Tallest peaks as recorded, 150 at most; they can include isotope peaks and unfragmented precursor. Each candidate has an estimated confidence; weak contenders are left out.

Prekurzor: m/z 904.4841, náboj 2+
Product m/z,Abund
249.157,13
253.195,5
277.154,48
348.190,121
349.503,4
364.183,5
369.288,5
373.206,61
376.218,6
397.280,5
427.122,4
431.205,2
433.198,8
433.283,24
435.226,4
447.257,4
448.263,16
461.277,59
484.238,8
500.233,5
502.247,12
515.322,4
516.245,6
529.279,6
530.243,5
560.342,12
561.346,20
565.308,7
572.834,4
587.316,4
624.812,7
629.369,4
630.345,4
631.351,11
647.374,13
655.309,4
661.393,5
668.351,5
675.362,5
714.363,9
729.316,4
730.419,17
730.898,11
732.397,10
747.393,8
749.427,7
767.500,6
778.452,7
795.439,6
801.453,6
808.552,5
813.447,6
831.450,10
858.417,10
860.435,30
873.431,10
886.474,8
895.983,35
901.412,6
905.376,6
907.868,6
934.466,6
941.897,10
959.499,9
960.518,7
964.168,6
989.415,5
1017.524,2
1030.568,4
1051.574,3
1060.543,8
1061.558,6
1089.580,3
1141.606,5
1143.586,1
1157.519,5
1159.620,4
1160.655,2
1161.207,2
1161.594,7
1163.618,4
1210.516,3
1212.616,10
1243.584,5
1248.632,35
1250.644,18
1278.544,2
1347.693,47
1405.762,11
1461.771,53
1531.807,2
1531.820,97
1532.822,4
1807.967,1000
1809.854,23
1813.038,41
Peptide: YIAIVSTTVETKEPEK [firm]
PTMs: none; Chemical formula: C81H134N18O28; Calculated monoisotopic mass: 1806.9615 Da; Error: -4.3 ppm; Intensity explained: 77%; Backbone bonds with an ion: 12 of 15; Protein match: Rab GDP dissociation inhibitor beta (Gdi2, Q61598)
Ion assignments: 1807.967 -> precursor | 348.190 -> b3 | 1531.820 -> y14 | 373.206 -> y3 | 461.277 -> b4 | 277.154 -> b2 | 1347.693 -> y12 | 1248.632 -> y11 | 895.983 -> precursor-17^2 | 860.435 -> y7 | 433.283 -> a4 | 730.419 -> b7-18 | 249.157 -> a2 | 647.374 -> b6 | 502.247 -> y4 | 560.342 -> b5 | 730.898 -> y13^2 | 831.450 -> b15^2 | 959.499 -> y8 | 714.363 -> y6-17 | 484.238 -> y4-18 | 1060.543 -> y9 | 1161.594 -> y10 | 624.812 -> y11^2 | 397.280 -> int(IAIV) | 630.345 -> y5 | 1532.822 -> y14 13C | 629.369 -> b6-18 | 1143.586 -> y10-18

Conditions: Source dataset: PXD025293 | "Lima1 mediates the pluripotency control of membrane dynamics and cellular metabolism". Organism: Mus musculus. Sample conditions: treatment: proximity-dependent biotinylation of Lima1 interactors; extract: anti-biotin antibody enrichment of biotinylated peptides. Protease used: trypsin. Spectra were acquired on timsTOF Pro. Fragment peaks have been charge-reduced to 1+ wherever their charge could be determined.